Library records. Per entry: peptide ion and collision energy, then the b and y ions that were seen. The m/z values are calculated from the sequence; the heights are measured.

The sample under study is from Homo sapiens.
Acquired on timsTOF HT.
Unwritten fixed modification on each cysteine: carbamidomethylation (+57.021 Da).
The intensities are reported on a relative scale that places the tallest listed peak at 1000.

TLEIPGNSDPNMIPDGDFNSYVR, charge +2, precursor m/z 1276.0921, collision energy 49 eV
{344.182, 341} (b3)
{457.266, 333} (b4)
{524.283, 380} (y4)
{554.318, 240} (b5)
{611.340, 682} (b6)
{725.383, 225} (b7)
{785.394, 512} (y6)
{812.415, 302} (b8)
{927.442, 674} (b9)
{957.442, 248} (y8)
{1138.537, 256} (b11)
{1169.522, 1000} (y10)
{1269.578, 264} (b12)
{1282.606, 357} (y11)
{1382.662, 504} (b13)
{1624.742, 341} (y14)

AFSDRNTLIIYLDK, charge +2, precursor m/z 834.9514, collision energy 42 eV
{262.140, 497} (y2)
{306.145, 128} (b3)
{375.224, 753} (y3)
{538.287, 680} (y4)
{577.273, 168} (b5)
{651.371, 790} (y5)
{691.316, 119} (b6)
{764.455, 247} (y6)
{792.363, 415} (b7)
{877.539, 332} (y7)
{905.448, 896} (b8)
{978.587, 107} (y8)
{1018.532, 1000} (b9)
{1092.630, 88} (y9)
{1131.616, 726} (b10)
{1248.731, 183} (y10)
{1294.679, 332} (b11)
{1363.758, 101} (y11)
{1407.763, 128} (b12)
{1450.790, 101} (y12)
{1522.790, 116} (b13)

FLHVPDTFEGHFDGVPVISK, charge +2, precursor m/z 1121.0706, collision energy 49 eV
{234.145, 345} (y2)
{347.229, 325} (y3)
{398.219, 1000} (b3)
{446.297, 262} (y4)
{497.287, 361} (b4)
{543.350, 974} (y5)
{642.419, 251} (y6)
{699.440, 188} (y7)
{709.367, 440} (b6)
{810.414, 345} (b7)
{814.467, 246} (y8)
{957.483, 424} (b8)
{1086.526, 162} (b9)
{1098.594, 319} (y10)
{1155.616, 356} (y11)
{1280.606, 162} (b11)
{1284.658, 220} (y12)
{1427.674, 147} (b12)
{1542.701, 204} (b13)
{1698.791, 251} (b15)